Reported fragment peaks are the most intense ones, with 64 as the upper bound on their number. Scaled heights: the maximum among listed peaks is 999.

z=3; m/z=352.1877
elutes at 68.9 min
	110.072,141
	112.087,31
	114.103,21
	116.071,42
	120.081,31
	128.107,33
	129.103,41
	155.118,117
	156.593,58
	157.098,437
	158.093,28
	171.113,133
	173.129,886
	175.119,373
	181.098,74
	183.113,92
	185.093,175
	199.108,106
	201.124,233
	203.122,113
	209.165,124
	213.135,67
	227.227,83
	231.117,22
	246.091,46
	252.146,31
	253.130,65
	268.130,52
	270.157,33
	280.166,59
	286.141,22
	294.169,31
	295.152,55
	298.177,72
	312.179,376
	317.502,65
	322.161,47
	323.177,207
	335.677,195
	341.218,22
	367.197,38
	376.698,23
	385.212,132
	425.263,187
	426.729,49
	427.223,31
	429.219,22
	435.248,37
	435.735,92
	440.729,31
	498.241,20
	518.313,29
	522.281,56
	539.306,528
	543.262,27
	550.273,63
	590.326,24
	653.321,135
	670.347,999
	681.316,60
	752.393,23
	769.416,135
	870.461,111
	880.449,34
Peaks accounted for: 110.072 is immonium H; 112.087 is immonium R-NH3; 156.593 is y2++; 157.098 is a2; 158.093 is y1-NH3; 171.113 is PT-CO internal; 173.129 is TV-CO internal; 175.119 is y1; 181.098 is PT-H2O internal; 183.113 is TV-H2O internal; 185.093 is b2; 199.108 is PT internal; 201.124 is TV internal; 203.122 is VM-CO internal; 213.135 is y3++; 231.117 is VM internal; 246.091 is MN internal; 268.130 is b3-H2O; 270.157 is y4++; 280.166 is PTV-H2O internal; 286.141 is b3; 294.169 is y2-H2O; 295.152 is y2-NH3; 298.177 is PTV internal; 312.179 is y2; 323.177 is y8+++; 335.677 is y5++; 367.197 is b4-H2O; 376.698 is y6-NH3++; 385.212 is b4; 425.263 is y3; 426.729 is y7-H2O++; 427.223 is y7-NH3++; 429.219 is PTVM internal; 435.735 is y7++; 498.241 is b5-H2O; 522.281 is y4-NH3; 539.306 is y4; 543.262 is PTVMN internal; 653.321 is y5-NH3; 670.347 is y5; 752.393 is y6-NH3; 769.416 is y6; 870.461 is y7
Potential peptides:
1) SPTVMNLHR (0.99)
Molecular formula: C44H75N15O13S
Precursor mass error: +2.2 ppm
Explained intensity: 87%
Bond coverage: 8 of 8
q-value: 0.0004
Measured neutral mass: 1053.541 Da
Termini: one end was not made by the enzyme
Order not fixed by the main ion series: none

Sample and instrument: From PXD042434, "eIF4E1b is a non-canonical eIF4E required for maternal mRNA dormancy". The specimen is from Danio rerio. Digestion was done with trypsin. How were the ions fragmented? By HCD.